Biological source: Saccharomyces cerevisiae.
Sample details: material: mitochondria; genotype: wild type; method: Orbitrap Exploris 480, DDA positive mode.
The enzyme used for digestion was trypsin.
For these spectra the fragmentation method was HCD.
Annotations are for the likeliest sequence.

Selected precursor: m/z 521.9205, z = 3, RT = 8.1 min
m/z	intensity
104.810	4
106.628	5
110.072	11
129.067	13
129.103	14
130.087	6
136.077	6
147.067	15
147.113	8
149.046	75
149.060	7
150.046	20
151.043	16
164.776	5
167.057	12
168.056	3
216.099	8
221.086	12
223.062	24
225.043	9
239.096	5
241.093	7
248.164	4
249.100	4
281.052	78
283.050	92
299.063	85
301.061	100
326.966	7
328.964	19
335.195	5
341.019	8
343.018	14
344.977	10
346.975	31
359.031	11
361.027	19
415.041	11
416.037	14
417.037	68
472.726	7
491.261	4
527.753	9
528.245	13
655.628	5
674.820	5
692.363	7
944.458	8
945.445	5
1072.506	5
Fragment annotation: 129.103: y(1)-H2O | 528.245: y(10)-NH3++ | 110.072: imm(H) | 527.753: y(10)-H2O++ | 944.458: y(9) | 216.099: b(2) | 147.113: y(1) | 472.726: y(9)++ | 692.363: y(7) | 136.077: imm(Y) | 130.087: y(1)-NH3 | 335.195: y(3) | 1072.506: y(10) | 674.820: y(12)++ | 248.164: y(2)
Proposed sequence: TNYIQHDNGSVSTK (very likely, 90%)
Modified residues: none | Molecular formula: C65H102N20O25 | Monoisotopic mass: 1562.7325 Da | Share of listed intensity explained: 13% | Bonds covered: 7 of 13 | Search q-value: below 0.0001 | From protein: Mitochondrial chaperone BCS1 (BCS1, P32839) | Position in protein: 118-131 | Organism: Saccharomyces cerevisiae | Measured neutral mass: 1562.740 Da | Residues the ladder does not order: T1-N2, Y3-I4, H6-D7, N8-V11